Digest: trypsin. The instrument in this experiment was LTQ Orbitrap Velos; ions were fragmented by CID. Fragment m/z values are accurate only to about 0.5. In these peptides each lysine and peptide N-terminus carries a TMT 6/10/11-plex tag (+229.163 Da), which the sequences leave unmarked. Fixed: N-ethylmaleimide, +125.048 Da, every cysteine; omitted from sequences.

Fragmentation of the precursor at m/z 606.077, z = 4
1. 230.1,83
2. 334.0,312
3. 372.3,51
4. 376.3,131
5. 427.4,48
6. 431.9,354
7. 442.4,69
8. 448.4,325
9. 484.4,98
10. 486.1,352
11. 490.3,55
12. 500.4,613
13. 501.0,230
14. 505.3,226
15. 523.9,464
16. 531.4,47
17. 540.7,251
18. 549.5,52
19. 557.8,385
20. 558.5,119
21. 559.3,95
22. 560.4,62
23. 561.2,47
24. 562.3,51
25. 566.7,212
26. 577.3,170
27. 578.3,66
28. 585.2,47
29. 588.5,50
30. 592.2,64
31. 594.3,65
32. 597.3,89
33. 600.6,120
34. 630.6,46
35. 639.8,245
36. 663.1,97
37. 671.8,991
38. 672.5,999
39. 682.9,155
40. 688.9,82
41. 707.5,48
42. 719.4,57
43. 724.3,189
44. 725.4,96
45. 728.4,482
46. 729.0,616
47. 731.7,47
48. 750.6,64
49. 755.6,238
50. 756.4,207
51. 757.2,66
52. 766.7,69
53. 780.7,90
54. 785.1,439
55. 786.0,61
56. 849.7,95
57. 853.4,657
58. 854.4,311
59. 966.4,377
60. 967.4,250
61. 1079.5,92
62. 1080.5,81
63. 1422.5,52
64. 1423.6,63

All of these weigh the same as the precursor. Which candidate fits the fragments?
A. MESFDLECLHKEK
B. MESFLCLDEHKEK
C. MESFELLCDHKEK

The answer is C.

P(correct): 99%
Peak labels: y1+ (376.3), y3++ (431.9), y6+++ (448.4), y7+++ (486.1), b2+ (490.3), y4++ (500.4), y2+ (505.3), y8+++ (523.9), b7-H2O++ (531.4), b7++ (540.7), y5++ (557.8), y9+++ (566.7), b3+ (577.3), b3+ iso1 (578.3), b11+++ (639.8), y6-H2O++ (663.1), y6++ (671.8), b12+++ (682.9), y7-H2O++ (719.4), b4+ (724.3), b4+ iso1 (725.4), y7++ (728.4), b10++ (780.7), y8++ (785.1), y9++ (849.7), b5+ (853.4), b5+ iso1 (854.4), b6+ or y11++ (966.4), b7+ (1079.5), b9+ (1422.5)